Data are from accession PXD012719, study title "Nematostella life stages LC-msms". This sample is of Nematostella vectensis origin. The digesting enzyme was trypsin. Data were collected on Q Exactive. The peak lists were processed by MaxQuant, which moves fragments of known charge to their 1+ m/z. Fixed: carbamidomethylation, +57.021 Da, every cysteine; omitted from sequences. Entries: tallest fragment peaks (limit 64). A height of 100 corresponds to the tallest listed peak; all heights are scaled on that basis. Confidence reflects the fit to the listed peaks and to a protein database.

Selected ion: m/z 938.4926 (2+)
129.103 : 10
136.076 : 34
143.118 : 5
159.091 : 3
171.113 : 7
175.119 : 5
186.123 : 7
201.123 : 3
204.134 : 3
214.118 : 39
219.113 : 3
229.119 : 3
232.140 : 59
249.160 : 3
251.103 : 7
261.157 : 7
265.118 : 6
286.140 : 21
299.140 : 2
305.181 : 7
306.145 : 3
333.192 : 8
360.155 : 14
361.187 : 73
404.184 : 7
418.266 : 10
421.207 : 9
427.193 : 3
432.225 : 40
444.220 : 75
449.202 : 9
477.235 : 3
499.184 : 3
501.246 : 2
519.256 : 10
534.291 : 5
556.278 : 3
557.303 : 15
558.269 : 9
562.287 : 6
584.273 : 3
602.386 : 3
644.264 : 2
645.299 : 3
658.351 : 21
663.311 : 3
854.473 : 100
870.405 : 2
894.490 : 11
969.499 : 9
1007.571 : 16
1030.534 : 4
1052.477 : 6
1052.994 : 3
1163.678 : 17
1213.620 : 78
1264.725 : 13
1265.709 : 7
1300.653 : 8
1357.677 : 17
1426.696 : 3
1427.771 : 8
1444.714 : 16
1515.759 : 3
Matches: {"GLDYYTGVIYEAILTGK": "very high, 99%"}
Mass error: +2.2 ppm
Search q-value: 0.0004
Taxon: Nematostella vectensis
Measured neutral mass: 1874.971 Da
Residues the ladder does not order: G1-L2, G7-V8, Y10-E11, A12-I13, G16-K17
Peak identities:
y1-18	129.103
imm Y	136.076
a2	143.118
b2	171.113
y2-18	186.123
y2	204.134
b3	286.140
y3	305.181
y4	418.266
a4	421.207
b4	449.202
y6	602.386
y8	894.490
y9	1007.571
y11	1163.678
y12	1264.725
y13	1427.771